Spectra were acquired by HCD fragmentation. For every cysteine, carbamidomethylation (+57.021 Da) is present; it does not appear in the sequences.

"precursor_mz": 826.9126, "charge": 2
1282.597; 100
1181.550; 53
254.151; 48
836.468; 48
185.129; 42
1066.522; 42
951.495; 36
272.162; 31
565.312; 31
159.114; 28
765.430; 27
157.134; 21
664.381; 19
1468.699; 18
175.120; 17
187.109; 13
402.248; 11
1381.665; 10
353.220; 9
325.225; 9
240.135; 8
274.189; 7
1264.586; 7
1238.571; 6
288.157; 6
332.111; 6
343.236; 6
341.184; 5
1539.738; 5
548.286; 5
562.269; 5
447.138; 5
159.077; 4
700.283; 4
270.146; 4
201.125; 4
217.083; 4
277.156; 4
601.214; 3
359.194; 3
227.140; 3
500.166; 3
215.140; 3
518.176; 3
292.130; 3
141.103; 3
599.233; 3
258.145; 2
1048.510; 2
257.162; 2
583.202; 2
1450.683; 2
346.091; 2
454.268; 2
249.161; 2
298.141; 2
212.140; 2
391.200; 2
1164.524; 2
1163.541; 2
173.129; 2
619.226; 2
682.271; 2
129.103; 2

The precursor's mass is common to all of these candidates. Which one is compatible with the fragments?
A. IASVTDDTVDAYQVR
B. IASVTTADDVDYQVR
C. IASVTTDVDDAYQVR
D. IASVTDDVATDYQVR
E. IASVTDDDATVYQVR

Chosen: E (IASVTDDDATVYQVR). Matched fragment ions of the b and y series: 13 for A, 11 for B, 11 for C, 13 for D and 16 for E.

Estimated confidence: almost certain, 99%
Annotated peaks: 175.12 y1, 274.19 y2, 402.25 y3, 565.31 y4, 664.38 y5, 765.43 y6, 836.47 y7, 951.50 y8, 1066.52 y9, 1181.55 y10, 1282.60 y11, 1381.67 y12, 1468.70 y13, 1539.74 y14, 185.13 b2, 272.16 b3, 257.16 y2-NH3, 548.29 y4-NH3, 1048.51 y9-H2O, 1163.54 y10-H2O, 1164.52 y10-NH3, 1264.59 y11-H2O, 1450.68 y13-H2O, 254.15 b3-H2O, 353.22 b4-H2O, 454.27 b5-H2O, 157.13 a2, 159.08 int(AS), 159.11 int(SV-CO), 173.13 int(VT-CO), 187.11 int(SV), 201.13 int(VT), 217.08 int(TD), 240.14 int(ASV-H2O), 258.15 int(ASV), 270.15 int(SVT-H2O), 288.16 int(SVT), 292.13 int(YQ), 332.11 int(TDD), 346.09 int(DDD), 359.19 int(ASVT), 391.20 int(VYQ), 447.14 int(TDDD)